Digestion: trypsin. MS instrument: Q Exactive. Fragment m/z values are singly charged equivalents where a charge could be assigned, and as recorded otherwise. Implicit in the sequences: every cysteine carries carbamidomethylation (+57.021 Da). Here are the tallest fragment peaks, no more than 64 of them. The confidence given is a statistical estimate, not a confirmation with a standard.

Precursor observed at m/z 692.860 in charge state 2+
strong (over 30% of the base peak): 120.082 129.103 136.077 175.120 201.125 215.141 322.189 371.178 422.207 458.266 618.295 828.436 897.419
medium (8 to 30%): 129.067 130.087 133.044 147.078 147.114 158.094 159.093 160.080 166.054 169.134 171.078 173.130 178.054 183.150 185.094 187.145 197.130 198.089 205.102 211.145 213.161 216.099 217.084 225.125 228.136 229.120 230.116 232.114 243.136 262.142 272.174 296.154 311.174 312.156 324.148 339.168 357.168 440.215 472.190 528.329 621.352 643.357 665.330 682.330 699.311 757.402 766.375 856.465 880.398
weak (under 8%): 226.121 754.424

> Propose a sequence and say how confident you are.
* ELNTVPICPVDK, 0.99

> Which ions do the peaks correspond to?
129.103 -> y1-H2O+, 130.087 -> y1-NH3+, 133.044 -> C(cam) immonium, 147.114 -> y1+, 215.141 -> a2+, 225.125 -> b2-H2O+, 243.136 -> b2+, 262.142 -> y2+, 312.156 -> int(PVD), 339.168 -> b3-H2O+, 371.178 -> int(PIC), 440.215 -> b4-H2O+, 458.266 -> y4+, 472.190 -> int(CPVD), 618.295 -> y5+, 682.330 -> int(PICPVD), 828.436 -> y7+

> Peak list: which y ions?
y1, y2, y4, y5 and y7.